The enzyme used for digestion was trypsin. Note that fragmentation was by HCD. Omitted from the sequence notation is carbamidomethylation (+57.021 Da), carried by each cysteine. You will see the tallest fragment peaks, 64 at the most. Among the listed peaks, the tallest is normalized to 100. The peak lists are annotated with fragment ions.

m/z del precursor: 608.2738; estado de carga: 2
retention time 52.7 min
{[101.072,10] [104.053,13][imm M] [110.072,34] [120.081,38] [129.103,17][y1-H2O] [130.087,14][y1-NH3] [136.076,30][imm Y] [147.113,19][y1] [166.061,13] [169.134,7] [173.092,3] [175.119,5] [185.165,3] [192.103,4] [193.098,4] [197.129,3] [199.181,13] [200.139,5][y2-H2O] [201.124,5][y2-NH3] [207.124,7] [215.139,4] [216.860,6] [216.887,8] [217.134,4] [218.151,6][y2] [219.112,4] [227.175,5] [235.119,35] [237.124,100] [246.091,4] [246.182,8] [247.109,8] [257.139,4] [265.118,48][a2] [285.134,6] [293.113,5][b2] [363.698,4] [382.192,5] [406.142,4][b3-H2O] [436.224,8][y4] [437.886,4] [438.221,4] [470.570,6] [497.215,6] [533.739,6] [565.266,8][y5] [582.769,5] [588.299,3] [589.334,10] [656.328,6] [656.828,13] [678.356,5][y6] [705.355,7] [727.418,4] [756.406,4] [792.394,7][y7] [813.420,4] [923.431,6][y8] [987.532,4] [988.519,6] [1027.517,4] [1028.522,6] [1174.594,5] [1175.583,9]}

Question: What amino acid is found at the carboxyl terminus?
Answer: That is lysine (K).

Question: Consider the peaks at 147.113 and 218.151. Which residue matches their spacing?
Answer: The distance between the peaks is 71.038, which fits the residue mass of alanine (A), 71.037.

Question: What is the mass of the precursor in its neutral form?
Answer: 1214.533 Da; that is (m/z − 1.00728) times 2.

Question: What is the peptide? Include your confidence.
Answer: EYMNIEAM(ox)AK [0.99]
Likely also present: TYFPHFDVSHGSAQVK/3 at m/z 607.30, with 246.182 [y2]; 589.334 [y6]; 813.420 [y8]; 1027.517 [y10]; 1174.594 [y11]